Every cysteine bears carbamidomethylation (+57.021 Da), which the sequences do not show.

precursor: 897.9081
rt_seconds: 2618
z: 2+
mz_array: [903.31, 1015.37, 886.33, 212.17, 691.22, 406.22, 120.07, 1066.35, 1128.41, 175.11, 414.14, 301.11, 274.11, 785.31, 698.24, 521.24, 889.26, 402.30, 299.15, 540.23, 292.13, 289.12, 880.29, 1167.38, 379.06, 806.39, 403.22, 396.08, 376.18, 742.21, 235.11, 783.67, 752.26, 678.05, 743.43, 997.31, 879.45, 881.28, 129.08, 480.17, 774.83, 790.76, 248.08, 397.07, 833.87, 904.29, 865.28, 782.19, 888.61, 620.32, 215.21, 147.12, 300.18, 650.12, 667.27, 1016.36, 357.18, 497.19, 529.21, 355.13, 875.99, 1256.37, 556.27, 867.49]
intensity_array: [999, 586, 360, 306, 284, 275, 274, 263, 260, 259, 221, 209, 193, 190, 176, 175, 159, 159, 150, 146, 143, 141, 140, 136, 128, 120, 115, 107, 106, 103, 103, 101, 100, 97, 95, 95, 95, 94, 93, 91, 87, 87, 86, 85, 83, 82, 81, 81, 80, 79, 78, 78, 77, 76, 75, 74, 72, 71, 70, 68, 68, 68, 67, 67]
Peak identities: y1 = 175.11, y2 = 274.11, y4 = 540.23, y6 = 698.24, y7 = 785.31, y8 = 886.33, y9 = 1015.37, y10 = 1128.41, b3 = 292.13, b4 = 379.06, b6 = 667.27, b6-NH3 = 650.12, a7 or y13++ = 752.26, imm(F) = 120.07, y9 13C = 1016.36
Candidates, best first:
1) SGFSCQIETSGTHEVR (99%)
PTMs: only the fixed ones | Explained intensity: 31% | Cleavages seen: 10 of 15 | Residues whose order the peaks leave open: S1-F3, C5-Q6, G11-T12, H13-E14

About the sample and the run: The analysed material came from Salmonella phage SPN3US. Sample conditions: material: cells; medium: M9CA medium with glucose. Proteolysis: trypsin. Acquisition instrument: Orbitrap Fusion Lumos. Fragment masses are of low resolution, good to about 0.5 m/z.